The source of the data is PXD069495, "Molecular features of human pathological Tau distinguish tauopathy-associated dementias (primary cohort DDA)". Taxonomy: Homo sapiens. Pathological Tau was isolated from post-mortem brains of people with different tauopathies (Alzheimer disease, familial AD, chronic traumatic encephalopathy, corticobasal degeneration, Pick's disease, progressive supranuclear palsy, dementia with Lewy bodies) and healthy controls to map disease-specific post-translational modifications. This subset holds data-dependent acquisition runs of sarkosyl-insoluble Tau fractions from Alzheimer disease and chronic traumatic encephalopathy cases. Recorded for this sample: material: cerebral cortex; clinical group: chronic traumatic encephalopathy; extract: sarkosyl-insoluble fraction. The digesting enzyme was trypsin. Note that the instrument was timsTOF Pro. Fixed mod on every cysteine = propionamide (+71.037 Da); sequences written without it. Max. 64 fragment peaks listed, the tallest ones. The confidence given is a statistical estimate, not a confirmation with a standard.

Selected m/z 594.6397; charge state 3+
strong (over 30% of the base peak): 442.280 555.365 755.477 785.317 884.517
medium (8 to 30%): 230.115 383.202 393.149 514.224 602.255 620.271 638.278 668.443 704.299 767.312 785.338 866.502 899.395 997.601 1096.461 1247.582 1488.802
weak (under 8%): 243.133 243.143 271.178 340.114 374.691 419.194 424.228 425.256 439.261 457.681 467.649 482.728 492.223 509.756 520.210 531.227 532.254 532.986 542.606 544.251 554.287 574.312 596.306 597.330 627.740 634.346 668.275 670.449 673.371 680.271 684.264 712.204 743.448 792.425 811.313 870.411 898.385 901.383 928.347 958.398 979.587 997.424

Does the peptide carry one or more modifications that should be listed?
Yes. Reportable: oxidation on M7.

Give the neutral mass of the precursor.
1780.897 Da, found by subtracting 1.00728 from the m/z and multiplying the difference by 3.

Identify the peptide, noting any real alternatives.
TQYSSAM[+15.9949]LESLLPGIR
Confidence in the match: very high, 99%

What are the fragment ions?
755.477: y7, 442.280: y4, 555.365: y5, 785.317: b7, 884.517: y8, 638.278: b6, 620.271: b6-H2O, 997.601: y9, 668.443: y6, 230.115: b2, 1488.802: y14-CH4SO, 1096.461: b10-H2O, 866.502: y8-H2O, 767.312: b7-H2O, 898.385: b8, 243.133: internal LE, 425.256: y4-NH3, 419.194: internal SAM[+15.9949]L, 979.587: y9-H2O, 271.178: y2-NH3

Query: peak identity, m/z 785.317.
mz=785.317; ion=b7; description=the first 7 residues (TQYSSAM), charge 1+

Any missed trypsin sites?
It has none.